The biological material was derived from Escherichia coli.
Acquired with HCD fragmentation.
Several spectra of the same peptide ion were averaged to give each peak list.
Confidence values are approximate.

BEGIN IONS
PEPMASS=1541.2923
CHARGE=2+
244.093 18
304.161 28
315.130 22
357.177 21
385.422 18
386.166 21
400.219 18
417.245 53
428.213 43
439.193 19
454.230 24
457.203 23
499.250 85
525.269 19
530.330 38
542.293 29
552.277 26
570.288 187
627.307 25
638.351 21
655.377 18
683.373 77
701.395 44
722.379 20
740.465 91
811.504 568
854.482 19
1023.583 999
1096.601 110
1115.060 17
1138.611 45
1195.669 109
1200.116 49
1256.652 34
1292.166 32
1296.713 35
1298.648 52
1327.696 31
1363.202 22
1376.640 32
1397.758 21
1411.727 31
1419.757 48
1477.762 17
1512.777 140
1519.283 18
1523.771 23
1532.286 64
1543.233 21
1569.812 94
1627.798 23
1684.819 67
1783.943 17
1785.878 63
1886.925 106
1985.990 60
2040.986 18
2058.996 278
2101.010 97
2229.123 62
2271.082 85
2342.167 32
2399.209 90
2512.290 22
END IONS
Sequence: AGDIAAAIGLKDVTTGDTLC[+57.0215]DPDAPIILER
Assignment confidence: 99%
PTMs: carbamidomethylation on C20
Bonds covered: 23 of 29
Source protein: Elongation factor G (fusA, P0A6M8)
Species: Escherichia coli
Labelled peaks:
mz,ion
1023.58,y9
811.50,y7
2059.00,b21
570.29,b7
1512.78,y13
1096.60,b12
1195.67,b13
1886.93,y17
2101.01,y19
1569.81,b17
740.47,y6
2399.21,y22
2271.08,b23
499.25,b6
683.37,b8
1684.82,y15
1532.29,precursor-H2O 2+
1785.88,y16
2229.12,y20
1985.99,y18
417.25,y3
1298.65,y11
1200.12,y22 2+
1419.76,y27 2+
1138.61,y10
428.21,b5
530.33,y4
1296.71,b14
1256.65,y23 2+
1292.17,y24 2+
1327.70,y25 2+
1411.73,y12
542.29,a7
304.16,y2
552.28,b7-H2O
1627.80,y14
2512.29,y23
1363.20,y26 2+
357.18,b4
1397.76,b15
722.38,b9-H2O
400.22,y3-NH3
244.09,b3
2040.99,b21-H2O
655.38,a8
1783.94,b19
1115.06,y20 2+